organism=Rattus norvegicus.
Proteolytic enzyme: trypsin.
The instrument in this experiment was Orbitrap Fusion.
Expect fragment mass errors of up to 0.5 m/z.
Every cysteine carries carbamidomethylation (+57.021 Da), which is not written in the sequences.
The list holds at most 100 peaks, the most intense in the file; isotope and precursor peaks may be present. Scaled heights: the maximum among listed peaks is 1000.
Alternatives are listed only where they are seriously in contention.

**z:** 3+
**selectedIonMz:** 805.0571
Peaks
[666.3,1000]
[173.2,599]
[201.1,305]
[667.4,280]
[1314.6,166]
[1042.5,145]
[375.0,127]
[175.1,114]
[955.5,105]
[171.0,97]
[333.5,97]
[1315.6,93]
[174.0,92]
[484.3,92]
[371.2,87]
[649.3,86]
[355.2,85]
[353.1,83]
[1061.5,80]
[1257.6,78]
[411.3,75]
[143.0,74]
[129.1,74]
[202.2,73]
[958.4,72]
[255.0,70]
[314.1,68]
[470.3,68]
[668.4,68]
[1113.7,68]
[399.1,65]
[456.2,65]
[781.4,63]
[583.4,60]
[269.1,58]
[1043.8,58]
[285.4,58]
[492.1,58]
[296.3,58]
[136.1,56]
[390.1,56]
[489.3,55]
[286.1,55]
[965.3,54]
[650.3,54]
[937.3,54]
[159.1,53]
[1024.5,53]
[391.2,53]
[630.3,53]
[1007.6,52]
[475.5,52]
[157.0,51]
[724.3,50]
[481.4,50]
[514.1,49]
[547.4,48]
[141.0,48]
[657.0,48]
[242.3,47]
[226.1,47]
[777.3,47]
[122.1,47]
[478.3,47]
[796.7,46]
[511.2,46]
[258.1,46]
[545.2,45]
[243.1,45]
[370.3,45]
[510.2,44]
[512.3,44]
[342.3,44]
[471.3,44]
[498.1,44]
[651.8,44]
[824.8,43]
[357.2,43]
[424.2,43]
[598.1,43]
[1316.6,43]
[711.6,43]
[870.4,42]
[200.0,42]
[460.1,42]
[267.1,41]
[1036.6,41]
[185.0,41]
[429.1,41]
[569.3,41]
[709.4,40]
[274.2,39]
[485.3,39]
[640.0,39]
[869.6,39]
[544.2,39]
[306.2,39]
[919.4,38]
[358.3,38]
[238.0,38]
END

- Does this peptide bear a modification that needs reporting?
  No, there is none to report.

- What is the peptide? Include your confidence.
  SLLGLDSGDLQGGSASSSDPGTHVR (prob. 0.99)

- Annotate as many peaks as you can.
    173.2 a2
  175.1 y1
  201.1 b2
  274.2 y2
  333.5 y6^2+
  353.1 b4-18
  371.2 b4
  411.3 y3
  484.3 b5
  485.3 b5 M+1
  569.3 y5
  649.3 y6-17 or y14-17^2+
  666.3 y6
  667.4 y6 M+1
  781.4 y7
  955.5 y9
  1042.5 y10
  1257.6 y13
  1314.6 y14
  1315.6 y14 M+1

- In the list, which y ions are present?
  y1, y2, y3, y5, y6, y7, y9, y10, y13 and y14.

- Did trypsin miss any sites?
  None.